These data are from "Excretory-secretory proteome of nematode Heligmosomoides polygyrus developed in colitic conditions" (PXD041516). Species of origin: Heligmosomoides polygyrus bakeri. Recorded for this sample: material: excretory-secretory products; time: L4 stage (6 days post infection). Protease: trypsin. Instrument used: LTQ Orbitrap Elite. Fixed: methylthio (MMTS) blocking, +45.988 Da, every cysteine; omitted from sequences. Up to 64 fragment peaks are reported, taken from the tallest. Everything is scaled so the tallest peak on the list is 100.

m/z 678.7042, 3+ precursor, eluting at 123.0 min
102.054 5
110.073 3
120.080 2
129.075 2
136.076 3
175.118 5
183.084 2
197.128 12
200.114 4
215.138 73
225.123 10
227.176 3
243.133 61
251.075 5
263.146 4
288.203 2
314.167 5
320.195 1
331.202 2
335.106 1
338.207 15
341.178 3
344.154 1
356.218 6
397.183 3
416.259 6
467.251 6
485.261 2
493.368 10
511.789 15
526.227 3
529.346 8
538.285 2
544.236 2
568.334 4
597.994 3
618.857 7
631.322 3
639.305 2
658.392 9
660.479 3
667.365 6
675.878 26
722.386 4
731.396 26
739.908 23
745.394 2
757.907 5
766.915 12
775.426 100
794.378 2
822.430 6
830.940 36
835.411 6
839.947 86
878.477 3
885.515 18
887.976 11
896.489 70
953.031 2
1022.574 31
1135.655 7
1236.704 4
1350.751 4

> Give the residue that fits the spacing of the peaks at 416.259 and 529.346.
The step is 113.087; leucine or isoleucine (L/I) has residue mass 113.084 and matches it.

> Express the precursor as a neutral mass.
Multiplying (m/z − 1.00728) by 3 gives a neutral mass of 2033.091 Da.

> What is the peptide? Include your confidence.
ELLEAQNTIHNLEIQLR - 99%

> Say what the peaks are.
y13 2+: 775.43
y14 2+: 839.95
a2: 215.14
y15 2+: 896.49
b2: 243.13
y14-H2O 2+: 830.94
y8: 1022.57
y12-NH3 2+: 731.40
y11 2+: 675.88
y12 2+: 739.91
y7: 885.52
b3-H2O: 338.21
y8 2+: 511.79
y13-NH3 2+: 766.92
y15-NH3 2+: 887.98
b2-H2O: 225.12
y5: 658.39
y4: 529.35
y10 2+: 618.86
y9: 1135.66
b3: 356.22
b4-H2O: 467.25
y11-NH3 2+: 667.37
y3: 416.26
y1: 175.12
a1: 102.05
y9 2+: 568.33
y11: 1350.75
y10: 1236.70
y15 3+: 597.99
LL internal: 227.18
Imm-H: 110.07
y16 2+: 953.03
y2: 288.20
b4: 485.26
b5-H2O: 538.29
QNT internal: 344.15